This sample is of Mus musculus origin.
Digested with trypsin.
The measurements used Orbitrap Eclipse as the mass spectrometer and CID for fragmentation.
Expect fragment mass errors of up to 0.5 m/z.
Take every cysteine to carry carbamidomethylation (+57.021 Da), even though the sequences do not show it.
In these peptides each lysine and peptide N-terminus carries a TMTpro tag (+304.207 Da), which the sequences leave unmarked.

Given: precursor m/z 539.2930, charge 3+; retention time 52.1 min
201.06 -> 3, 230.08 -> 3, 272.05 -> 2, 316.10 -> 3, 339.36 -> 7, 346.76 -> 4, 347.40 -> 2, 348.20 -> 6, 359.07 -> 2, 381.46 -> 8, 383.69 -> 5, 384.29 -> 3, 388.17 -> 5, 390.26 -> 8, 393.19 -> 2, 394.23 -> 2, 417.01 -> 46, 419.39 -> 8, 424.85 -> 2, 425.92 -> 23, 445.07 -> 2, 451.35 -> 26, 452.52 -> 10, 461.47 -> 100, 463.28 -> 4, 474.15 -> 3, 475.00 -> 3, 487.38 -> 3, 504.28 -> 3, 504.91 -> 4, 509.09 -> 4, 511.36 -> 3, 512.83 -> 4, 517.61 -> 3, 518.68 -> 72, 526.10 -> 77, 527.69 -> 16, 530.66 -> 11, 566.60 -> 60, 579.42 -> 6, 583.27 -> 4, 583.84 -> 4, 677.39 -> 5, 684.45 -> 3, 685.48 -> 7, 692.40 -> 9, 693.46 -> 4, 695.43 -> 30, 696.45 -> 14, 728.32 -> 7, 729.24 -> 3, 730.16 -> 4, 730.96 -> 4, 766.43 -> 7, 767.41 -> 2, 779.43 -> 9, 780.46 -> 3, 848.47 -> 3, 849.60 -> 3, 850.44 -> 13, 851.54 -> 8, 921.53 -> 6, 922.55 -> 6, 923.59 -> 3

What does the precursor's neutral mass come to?
The calculation (m/z − 1.00728) × 3 returns 1614.857 Da.

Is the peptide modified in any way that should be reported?
No, none to report.

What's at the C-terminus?
Lysine, written K.

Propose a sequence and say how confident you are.
1. NCLSAAEDK	99%

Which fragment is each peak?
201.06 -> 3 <?>, 230.08 -> 3 <?>, 272.05 -> 2 <?>, 316.10 -> 3 <?>, 339.36 -> 7 <?>, 346.76 -> 4 <?>, 347.40 -> 2 <?>, 348.20 -> 6 <?>, 359.07 -> 2 <?>, 381.46 -> 8 <?>, 383.69 -> 5 <?>, 384.29 -> 3 <?>, 388.17 -> 5 <?>, 390.26 -> 8 <b4^2>, 393.19 -> 2 <?>, 394.23 -> 2 <?>, 417.01 -> 46 <b5-18^2>, 419.39 -> 8 <?>, 424.85 -> 2 <?>, 425.92 -> 23 <b5^2>, 445.07 -> 2 <?>, 451.35 -> 26 <y1>, 452.52 -> 10 <y1 iso1>, 461.47 -> 100 <b6^2>, 463.28 -> 4 <?>, 474.15 -> 3 <?>, 475.00 -> 3 <?>, 487.38 -> 3 <?>, 504.28 -> 3 <?>, 504.91 -> 4 <?>, 509.09 -> 4 <?>, 511.36 -> 3 <?>, 512.83 -> 4 <?>, 517.61 -> 3 <?>, 518.68 -> 72 <?>, 526.10 -> 77 <b7^2>, 527.69 -> 16 <?>, 530.66 -> 11 <?>, 566.60 -> 60 <y2>, 579.42 -> 6 <b2>, 583.27 -> 4 <b8^2>, 583.84 -> 4 <?>, 677.39 -> 5 <y3-18>, 684.45 -> 3 <?>, 685.48 -> 7 <?>, 692.40 -> 9 <b3>, 693.46 -> 4 <b3 iso1>, 695.43 -> 30 <y3>, 696.45 -> 14 <y3 iso1>, 728.32 -> 7 <?>, 729.24 -> 3 <?>, 730.16 -> 4 <?>, 730.96 -> 4 <?>, 766.43 -> 7 <y4>, 767.41 -> 2 <y4 iso1>, 779.43 -> 9 <b4>, 780.46 -> 3 <b4 iso1>, 848.47 -> 3 <?>, 849.60 -> 3 <?>, 850.44 -> 13 <b5>, 851.54 -> 8 <b5 iso1>, 921.53 -> 6 <b6>, 922.55 -> 6 <?>, 923.59 -> 3 <?>

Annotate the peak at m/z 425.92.
That peak, m/z 425.92, is b5^2: the first 5 residues (NCLSA), charge 2+.